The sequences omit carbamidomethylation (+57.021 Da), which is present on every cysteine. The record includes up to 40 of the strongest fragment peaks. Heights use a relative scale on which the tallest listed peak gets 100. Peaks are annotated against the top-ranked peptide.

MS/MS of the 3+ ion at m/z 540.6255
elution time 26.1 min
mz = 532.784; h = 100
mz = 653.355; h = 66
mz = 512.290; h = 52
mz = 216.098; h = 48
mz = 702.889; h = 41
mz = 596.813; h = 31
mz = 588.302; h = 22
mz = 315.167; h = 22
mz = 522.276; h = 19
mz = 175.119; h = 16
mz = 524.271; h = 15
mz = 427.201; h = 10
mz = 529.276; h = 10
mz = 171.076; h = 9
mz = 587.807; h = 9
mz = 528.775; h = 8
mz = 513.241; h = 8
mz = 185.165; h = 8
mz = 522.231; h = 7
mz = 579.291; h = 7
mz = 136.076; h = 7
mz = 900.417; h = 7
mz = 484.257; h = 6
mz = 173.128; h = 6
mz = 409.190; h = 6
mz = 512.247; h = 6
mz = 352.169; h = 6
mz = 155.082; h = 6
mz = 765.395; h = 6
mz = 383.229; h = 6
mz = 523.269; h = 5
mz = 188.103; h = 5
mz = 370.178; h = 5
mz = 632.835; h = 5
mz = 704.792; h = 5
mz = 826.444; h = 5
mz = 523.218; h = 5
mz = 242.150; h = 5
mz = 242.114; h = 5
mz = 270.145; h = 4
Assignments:
* 175.119 = y1
* 529.276 = y4
* 484.257 = y8++
* 532.784 = y9++
* 596.813 = y10++
* 702.889 = y12++
* 216.098 = b2
* 315.167 = b3
* 512.247 = y4-NH3
* 524.271 = y9-NH3++
* 587.807 = y10-H2O++
* 588.302 = y10-NH3++
* 188.103 = a2
* 242.150 = internal LQ
ID: TNVLQPPANRPQER
Match confidence: 0.99
Competing matches: none close
PTMs: none | Formula: C68H114N24O22 | Calculated mass: 1618.8540 Da | Mass error: +0.4 ppm | Source protein: Transforming growth factor-beta-induced protein ig-h3 (TGFBI, Q15582) | Residues: 629-642 | Species: Homo sapiens | Observed mass: 1618.855 Da | Order not shown by the fragments: T1-N2, P7-R10, P11-E13

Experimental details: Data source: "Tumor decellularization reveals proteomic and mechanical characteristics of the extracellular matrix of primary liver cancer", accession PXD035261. Organism(s): Homo sapiens. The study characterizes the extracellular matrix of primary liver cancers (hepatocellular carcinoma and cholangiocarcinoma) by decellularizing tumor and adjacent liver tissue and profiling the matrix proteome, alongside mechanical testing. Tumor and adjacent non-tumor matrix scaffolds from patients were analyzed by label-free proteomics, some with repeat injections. Digestion protease: trypsin. How were the spectra acquired? On Orbitrap Fusion Lumos, using HCD.